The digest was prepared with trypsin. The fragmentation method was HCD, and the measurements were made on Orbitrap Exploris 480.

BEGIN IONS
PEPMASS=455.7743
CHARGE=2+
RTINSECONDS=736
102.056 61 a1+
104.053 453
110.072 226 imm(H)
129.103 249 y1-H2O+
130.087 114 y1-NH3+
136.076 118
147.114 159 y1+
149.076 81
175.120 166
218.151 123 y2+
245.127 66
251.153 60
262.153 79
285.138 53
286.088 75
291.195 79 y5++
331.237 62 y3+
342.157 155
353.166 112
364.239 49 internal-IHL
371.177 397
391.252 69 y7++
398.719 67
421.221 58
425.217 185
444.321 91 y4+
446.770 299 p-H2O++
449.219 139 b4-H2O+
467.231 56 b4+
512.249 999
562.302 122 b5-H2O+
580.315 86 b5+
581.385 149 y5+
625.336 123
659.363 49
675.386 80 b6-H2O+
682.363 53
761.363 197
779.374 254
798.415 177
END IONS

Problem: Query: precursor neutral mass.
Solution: M = (m/z − 1.00728) × 2 = 909.534 Da.

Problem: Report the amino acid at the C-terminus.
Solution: It is lysine (K).

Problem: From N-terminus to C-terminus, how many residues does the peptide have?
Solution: It contains 8 residues.

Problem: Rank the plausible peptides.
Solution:
  ESIHLIAK - 99%

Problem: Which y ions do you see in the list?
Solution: y1, y2, y3, y4, y5 and y7.

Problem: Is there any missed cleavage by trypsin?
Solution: The peptide contains none.

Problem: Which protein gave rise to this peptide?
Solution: 4-hydroxy-tetrahydrodipicolinate reductase (DEACI_0846, A0A8S0WLU3), residues 216 to 223.

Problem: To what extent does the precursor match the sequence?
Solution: m/z calculated: 455.7715. Resulting error: +6.2 ppm.